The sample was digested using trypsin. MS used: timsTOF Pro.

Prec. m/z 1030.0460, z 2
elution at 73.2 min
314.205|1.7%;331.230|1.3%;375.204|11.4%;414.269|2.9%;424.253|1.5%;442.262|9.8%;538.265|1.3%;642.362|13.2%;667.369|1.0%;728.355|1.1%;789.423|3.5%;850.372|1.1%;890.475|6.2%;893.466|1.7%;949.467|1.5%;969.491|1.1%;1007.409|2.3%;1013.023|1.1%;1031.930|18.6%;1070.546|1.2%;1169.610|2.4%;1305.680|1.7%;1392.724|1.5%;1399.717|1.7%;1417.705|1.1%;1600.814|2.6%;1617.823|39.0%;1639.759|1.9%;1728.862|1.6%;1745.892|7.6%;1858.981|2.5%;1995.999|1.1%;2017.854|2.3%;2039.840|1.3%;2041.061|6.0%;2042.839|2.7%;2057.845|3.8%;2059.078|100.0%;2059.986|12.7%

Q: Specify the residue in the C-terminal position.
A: K, lysine.

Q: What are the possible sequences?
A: ISLQPQSSQTVTFPAVPMK (very strong, 99%)

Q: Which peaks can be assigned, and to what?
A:
- 375.204: y3
- 642.362: y6
- 789.423: y7
- 890.475: y8
- 1305.680: y12
- 1392.724: y13
- 1617.823: y15
- 1745.892: y16
- 1858.981: y17
- 314.205: b3
- 442.262: b4
- 667.369: b6
- 969.491: b9
- 1070.546: b10
- 1169.610: b11
- 1417.705: b13
- 1600.814: y15-NH3
- 1728.862: y16-NH3
- 424.253: b4-H2O
- 1399.717: b13-H2O
- 414.269: a4
- 2059.078: precursor

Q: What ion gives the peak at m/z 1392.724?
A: m/z: 1392.724 | Ion: y13 | Description: the last 13 residues (SSQTVTFPAVPMK), charge 1+

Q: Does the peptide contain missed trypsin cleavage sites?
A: It has none.

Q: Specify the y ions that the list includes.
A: y3, y6, y7, y8, y12, y13, y15, y16 and y17.